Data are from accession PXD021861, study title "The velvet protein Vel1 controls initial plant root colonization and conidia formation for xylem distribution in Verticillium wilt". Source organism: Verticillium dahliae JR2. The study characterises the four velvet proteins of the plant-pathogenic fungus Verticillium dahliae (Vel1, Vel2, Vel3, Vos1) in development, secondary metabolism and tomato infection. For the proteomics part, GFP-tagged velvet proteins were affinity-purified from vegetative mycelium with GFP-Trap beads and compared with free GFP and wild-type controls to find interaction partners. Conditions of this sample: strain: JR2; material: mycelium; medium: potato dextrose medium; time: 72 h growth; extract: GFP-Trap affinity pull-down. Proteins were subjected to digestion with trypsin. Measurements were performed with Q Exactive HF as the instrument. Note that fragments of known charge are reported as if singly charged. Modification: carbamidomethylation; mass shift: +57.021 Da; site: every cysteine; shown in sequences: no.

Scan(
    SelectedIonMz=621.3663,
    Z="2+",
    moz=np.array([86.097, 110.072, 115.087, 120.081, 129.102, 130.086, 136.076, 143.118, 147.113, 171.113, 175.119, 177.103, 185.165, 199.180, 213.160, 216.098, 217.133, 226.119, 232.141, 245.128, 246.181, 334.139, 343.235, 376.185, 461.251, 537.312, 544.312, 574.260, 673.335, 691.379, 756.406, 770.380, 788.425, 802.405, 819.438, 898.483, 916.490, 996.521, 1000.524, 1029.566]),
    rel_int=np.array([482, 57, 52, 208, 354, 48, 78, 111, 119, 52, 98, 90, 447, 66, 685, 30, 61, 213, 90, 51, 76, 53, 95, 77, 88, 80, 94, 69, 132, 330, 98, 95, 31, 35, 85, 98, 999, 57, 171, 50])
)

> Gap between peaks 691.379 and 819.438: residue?
Between the peaks lies a gap of 128.059, matching glutamine (Q), for which the residue mass is 128.059.

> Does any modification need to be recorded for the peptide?
The answer is no.

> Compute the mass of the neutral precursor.
First m/z − 1.00728, then × 2: 1240.718 Da.

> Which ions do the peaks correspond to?
immonium L/I at 86.097, immonium F at 120.081, y1-H2O at 129.102, y1-NH3 at 130.086, y1 at 147.113, a2 at 185.165, b2 at 213.160, internal PQ at 226.119, y2 at 246.181, y3 at 343.235, y6 at 544.312, internal PQFGGS at 574.260, y7 at 691.379, y8-NH3 at 802.405, y8 at 819.438, y9-H2O at 898.483, y9 at 916.490, y10 at 1029.566

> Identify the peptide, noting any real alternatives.
VLIPQFGGSPVK
Reliability: very strong, 99%

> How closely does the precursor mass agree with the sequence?
That is an error of +0.1 ppm, since the calculated m/z is 621.3663.

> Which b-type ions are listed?
b2.

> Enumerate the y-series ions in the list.
y1, y2, y3, y6, y7, y8, y9 and y10.

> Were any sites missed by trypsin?
It has none.